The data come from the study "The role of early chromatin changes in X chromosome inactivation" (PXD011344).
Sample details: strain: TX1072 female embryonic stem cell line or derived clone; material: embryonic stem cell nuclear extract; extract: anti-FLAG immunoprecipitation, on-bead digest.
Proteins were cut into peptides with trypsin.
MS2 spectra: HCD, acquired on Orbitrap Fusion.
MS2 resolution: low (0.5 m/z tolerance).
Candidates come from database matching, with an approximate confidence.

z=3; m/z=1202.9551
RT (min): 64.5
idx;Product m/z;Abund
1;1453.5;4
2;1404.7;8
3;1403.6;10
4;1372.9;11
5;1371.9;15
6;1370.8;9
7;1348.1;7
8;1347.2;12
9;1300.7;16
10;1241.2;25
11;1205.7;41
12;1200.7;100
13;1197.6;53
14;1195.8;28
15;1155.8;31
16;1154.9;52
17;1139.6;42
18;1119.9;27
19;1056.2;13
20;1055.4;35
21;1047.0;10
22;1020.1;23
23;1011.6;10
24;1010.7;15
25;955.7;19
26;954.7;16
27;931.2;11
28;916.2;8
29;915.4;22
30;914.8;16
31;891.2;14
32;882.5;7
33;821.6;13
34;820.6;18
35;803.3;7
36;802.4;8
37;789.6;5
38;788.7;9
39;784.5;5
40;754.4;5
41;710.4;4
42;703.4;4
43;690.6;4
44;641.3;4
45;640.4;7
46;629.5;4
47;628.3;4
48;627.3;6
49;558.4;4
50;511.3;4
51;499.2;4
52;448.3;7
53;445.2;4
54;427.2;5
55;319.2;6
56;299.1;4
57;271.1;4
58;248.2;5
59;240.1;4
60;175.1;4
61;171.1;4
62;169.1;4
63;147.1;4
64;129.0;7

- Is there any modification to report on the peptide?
  No, there is none to report.

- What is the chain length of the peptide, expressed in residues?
  33 residues in total.

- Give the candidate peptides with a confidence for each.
  STQGAEEVLKTHEEQLKEAQAVPATLQELEATK, 0.99

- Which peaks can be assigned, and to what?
  1200.7	y(11)
1154.9	b(21) 2+
1055.4	b(19) 2+
915.4	b(9)
954.7	b(17) 2+
891.2	b(16) 2+
1347.2	y(24) 2+
1403.6	y(25) 2+
1370.8	y(13)
802.4	b(8)
129.0	y(1)-H2O
448.3	y(4)
319.2	y(3)
248.2	y(2)
427.2	b(5)-H2O
299.1	b(3)-H2O
703.4	b(7)
171.1	b(2)-H2O
147.1	y(1)
445.2	b(5)

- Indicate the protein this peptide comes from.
  Plectin (Plec, Q9QXS1), residues 1242 to 1274.

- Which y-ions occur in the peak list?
  y1, y2, y3, y4, y11, y13, y24 and y25.

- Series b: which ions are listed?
  b5, b7, b8, b9, b16, b17, b19 and b21.